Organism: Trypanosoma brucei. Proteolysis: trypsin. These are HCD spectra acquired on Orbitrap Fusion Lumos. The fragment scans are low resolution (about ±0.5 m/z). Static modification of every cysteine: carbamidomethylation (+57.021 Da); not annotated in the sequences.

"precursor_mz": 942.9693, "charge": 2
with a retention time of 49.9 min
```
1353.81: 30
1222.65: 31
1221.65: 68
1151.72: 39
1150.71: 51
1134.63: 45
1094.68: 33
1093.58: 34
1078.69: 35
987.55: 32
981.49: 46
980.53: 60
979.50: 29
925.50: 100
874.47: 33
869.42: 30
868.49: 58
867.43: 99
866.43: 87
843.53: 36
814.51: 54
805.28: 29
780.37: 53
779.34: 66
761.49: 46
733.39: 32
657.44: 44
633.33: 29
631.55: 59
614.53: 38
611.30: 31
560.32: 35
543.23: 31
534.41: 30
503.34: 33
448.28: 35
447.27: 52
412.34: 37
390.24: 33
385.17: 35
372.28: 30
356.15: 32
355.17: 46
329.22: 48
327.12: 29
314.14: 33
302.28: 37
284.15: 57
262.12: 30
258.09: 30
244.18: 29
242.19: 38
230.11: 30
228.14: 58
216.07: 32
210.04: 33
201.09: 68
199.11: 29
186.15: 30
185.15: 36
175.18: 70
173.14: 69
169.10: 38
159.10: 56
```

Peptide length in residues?
Number of residues: 17.

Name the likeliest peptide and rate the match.
SLTACMSFINEGADLKK (0.98)

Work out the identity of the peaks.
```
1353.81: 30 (n/a)
1222.65: 31 (y11 13C)
1221.65: 68 (y11)
1151.72: 39 (n/a)
1150.71: 51 (n/a)
1134.63: 45 (y10)
1094.68: 33 (n/a)
1093.58: 34 (n/a)
1078.69: 35 (n/a)
987.55: 32 (y9)
981.49: 46 (n/a)
980.53: 60 (n/a)
979.50: 29 (n/a)
925.50: 100 (n/a)
874.47: 33 (y8)
869.42: 30 (n/a)
868.49: 58 (n/a)
867.43: 99 (n/a)
866.43: 87 (n/a)
843.53: 36 (n/a)
814.51: 54 (n/a)
805.28: 29 (n/a)
780.37: 53 (n/a)
779.34: 66 (n/a)
761.49: 46 (n/a)
733.39: 32 (b7-H2O)
657.44: 44 (n/a)
633.33: 29 (n/a)
631.55: 59 (y6)
614.53: 38 (n/a)
611.30: 31 (y11(2+))
560.32: 35 (n/a)
543.23: 31 (n/a)
534.41: 30 (n/a)
503.34: 33 (y4)
448.28: 35 (n/a)
447.27: 52 (n/a)
412.34: 37 (n/a)
390.24: 33 (n/a)
385.17: 35 (n/a)
372.28: 30 (n/a)
356.15: 32 (n/a)
355.17: 46 (b4-H2O)
329.22: 48 (n/a)
327.12: 29 (n/a)
314.14: 33 (n/a)
302.28: 37 (b3)
284.15: 57 (b3-H2O)
262.12: 30 (n/a)
258.09: 30 (y2-NH3)
244.18: 29 (n/a)
242.19: 38 (n/a)
230.11: 30 (n/a)
228.14: 58 (n/a)
216.07: 32 (n/a)
210.04: 33 (n/a)
201.09: 68 (b2)
199.11: 29 (n/a)
186.15: 30 (n/a)
185.15: 36 (n/a)
175.18: 70 (n/a)
173.14: 69 (a2)
169.10: 38 (n/a)
159.10: 56 (n/a)
```

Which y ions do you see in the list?
y4, y6, y8, y9, y10 and y11.

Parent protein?
Uncharacterized protein (Tb08.29H22.400, Q57W10), residues 301 to 317.

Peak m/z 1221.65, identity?
At m/z 1221.65 the ion is y11, which denotes the last 11 residues (SFINEGADLKK), charge 1+.

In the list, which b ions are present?
b2 and b3.